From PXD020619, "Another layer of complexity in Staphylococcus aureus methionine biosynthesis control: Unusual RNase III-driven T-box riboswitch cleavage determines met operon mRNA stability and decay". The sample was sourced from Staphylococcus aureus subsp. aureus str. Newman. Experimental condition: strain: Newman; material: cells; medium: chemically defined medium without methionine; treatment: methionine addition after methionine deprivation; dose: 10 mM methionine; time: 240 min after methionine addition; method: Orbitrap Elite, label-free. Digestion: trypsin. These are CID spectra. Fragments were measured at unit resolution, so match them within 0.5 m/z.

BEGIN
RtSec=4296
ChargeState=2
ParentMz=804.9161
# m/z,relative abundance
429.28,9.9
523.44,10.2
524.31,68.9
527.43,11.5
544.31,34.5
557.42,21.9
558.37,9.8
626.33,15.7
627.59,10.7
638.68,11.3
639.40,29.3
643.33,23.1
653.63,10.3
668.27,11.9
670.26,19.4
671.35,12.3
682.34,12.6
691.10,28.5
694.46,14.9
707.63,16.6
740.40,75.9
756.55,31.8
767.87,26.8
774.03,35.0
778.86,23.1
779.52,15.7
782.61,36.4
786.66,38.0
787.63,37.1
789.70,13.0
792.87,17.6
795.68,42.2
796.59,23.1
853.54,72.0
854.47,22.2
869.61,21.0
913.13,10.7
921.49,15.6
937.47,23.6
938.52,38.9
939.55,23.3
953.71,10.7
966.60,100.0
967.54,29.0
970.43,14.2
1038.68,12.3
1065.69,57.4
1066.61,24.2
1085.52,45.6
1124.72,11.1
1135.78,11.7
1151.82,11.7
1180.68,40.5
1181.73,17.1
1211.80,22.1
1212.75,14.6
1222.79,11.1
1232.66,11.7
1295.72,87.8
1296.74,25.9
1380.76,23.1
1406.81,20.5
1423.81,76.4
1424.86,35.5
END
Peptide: (cam)-KQDDVLLTDTTFR (55%); alternatively K(cam)QDDVLLTDTTFR (30%)
Taxon: Staphylococcus aureus
Neutral mass: 1607.818 Da
Peaks accounted for for the leading candidate:
| m/z | ion |
|---|---|
| 429.28 | b3 |
| 524.31 | y4 |
| 544.31 | b4 |
| 626.33 | b5-NH3 |
| 639.40 | y5 |
| 643.33 | b5 |
| 740.40 | y6 |
| 756.55 | b6 |
| 795.68 | precursor-H2O++ |
| 853.54 | y7 |
| 854.47 | y7 13C |
| 869.61 | b7 |
| 966.60 | y8 |
| 967.54 | y8 13C |
| 1065.69 | y9 |
| 1066.61 | y9 13C |
| 1085.52 | b9 |
| 1180.68 | y10 |
| 1181.73 | y10 13C |
| 1295.72 | y11 |
| 1296.74 | y11 13C |
| 1406.81 | a12 or y12-NH3 |
| 1423.81 | y12 |
| 1424.86 | y12 13C |